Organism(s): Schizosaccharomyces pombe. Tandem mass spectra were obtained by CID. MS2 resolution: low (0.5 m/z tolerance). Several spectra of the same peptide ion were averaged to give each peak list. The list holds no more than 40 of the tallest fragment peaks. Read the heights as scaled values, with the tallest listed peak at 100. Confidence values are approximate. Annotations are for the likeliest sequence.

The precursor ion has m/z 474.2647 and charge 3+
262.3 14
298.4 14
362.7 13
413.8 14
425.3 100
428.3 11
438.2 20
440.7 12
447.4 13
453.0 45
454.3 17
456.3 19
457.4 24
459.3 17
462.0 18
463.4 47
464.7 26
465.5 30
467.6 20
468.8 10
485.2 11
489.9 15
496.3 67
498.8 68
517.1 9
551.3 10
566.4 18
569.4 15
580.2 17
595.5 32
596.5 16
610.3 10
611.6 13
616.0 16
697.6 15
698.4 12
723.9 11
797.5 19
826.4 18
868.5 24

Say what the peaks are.
ion	m/z
y2	262.3
y3	425.3
y4	496.3
y5	595.5
y5++	298.4
y6++	362.7
b7	697.6
b8	826.4
b8++	413.8
b10++	498.8
b10-H2O++	489.9
y5 iso1	596.5

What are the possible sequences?
1) KPTLGSIEVAYSR, 99%

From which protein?
Nucleoporin nup146 (nup146, Q09847), residues 1229 to 1241.